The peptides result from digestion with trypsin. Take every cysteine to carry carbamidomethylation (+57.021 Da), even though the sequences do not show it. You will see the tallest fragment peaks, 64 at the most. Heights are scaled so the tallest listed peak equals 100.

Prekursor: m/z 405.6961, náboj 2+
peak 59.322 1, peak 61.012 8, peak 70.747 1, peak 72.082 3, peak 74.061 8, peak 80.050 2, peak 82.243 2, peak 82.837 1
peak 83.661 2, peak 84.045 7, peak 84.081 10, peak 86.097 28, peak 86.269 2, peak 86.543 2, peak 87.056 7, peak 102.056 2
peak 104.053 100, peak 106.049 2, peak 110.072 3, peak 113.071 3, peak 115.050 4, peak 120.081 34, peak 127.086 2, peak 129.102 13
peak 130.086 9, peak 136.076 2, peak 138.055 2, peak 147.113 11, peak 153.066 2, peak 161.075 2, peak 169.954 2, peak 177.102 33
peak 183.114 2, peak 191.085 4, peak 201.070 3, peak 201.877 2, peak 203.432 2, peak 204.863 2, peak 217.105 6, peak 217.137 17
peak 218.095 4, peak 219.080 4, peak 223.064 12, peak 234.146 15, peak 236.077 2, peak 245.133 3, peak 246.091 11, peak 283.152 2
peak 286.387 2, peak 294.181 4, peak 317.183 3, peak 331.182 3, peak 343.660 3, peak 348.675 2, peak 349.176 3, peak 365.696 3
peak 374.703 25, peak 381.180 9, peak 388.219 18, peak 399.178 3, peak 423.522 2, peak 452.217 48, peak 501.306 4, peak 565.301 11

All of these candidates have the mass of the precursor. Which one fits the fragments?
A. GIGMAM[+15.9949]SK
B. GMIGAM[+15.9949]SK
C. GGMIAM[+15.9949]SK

The peptide is GGMIAM[+15.9949]SK (C). Matched b and y ions: 4 for A, 4 for B and 9 for C.

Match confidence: 99%
Peaks accounted for:
84.081,imm(K-17)
86.097,imm(L/I)
87.056,a2
104.053,imm(M)
115.050,b2
129.102,y1-18
130.086,y1-17
147.113,y1
191.085,int(AM[+15.9949]-28)
217.137,int(MI-28)
218.095,a3
219.080,int(AM[+15.9949])
234.146,y2
245.133,int(MI)
246.091,b3
283.152,y5^2
317.183,y3-64
348.675,y6^2
381.180,y3
388.219,y4-64
452.217,y4
501.306,y5-64
565.301,y5